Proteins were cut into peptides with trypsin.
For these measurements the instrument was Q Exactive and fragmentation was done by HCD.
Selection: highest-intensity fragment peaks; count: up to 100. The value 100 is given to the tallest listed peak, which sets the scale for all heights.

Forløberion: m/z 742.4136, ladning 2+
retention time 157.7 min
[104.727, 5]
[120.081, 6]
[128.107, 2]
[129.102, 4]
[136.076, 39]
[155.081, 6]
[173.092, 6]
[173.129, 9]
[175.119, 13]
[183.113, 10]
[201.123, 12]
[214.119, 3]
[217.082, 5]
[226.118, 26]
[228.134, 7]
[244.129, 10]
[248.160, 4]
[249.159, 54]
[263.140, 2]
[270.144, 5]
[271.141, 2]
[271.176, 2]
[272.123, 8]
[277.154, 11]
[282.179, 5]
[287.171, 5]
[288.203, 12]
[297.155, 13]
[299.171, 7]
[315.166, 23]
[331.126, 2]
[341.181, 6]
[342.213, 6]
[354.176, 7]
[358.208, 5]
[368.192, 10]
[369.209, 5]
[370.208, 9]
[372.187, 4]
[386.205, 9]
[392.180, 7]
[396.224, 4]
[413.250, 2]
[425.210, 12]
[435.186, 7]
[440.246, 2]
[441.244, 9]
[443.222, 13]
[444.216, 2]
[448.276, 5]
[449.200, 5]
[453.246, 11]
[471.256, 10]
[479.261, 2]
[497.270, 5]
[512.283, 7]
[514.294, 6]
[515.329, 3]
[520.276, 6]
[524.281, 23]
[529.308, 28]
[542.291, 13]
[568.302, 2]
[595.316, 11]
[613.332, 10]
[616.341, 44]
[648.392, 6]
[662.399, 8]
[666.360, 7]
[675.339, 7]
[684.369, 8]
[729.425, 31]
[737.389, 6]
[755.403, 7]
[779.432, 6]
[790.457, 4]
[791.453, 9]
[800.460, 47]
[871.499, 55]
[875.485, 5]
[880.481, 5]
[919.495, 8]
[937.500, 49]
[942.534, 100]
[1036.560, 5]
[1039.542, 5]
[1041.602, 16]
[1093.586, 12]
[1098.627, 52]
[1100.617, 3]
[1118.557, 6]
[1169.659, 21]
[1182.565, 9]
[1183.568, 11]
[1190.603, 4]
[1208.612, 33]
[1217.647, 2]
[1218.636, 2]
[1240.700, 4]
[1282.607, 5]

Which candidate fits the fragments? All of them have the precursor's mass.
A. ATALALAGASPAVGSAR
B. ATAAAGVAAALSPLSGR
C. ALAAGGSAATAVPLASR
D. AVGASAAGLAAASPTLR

B
Count the b and y ions that match: 4 for A, 20 for B, 3 for C and 7 for D.

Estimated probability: 0.99
Fragment matches: 942.534 y10, 871.499 y9, 1098.627 y12, 937.500 b12-H2O, 800.460 y8, 616.341 y6, 729.425 y7, 529.308 y5, 226.118 b3-H2O, 315.166 b4, 524.281 b7-H2O, 1169.659 y13, 1041.602 y11, 542.291 b7, 443.222 b6, 297.155 b4-H2O, 175.119 y1, 201.123 internal LS, 425.210 b6-H2O, 595.316 b8-H2O, 368.192 b5-H2O, 183.113 internal LS-H2O, 613.332 b8, 244.129 b3, 386.205 b5, 173.129 internal LS-CO, 684.369 b9, 666.360 b9-H2O, 299.171 internal AAGV, 512.283 y5-NH3, 228.134 internal AGV, 755.403 b10, 173.092 b2, 737.389 b10-H2O, 155.081 b2-H2O, 514.294 a7, 287.171 a4, 358.208 a5, 1240.700 y14, 214.119 internal AAA, 271.141 internal AAAG
Probably co-isolated: YIDGVGTMSLSITK (2+, m/z 742.89): 248.160 y2, 277.154 b2, 392.180 b3, 448.276 y4, 449.200 b4, 648.392 y6, 779.432 y7, 880.481 y8, 1093.586 y11, 1208.612 y12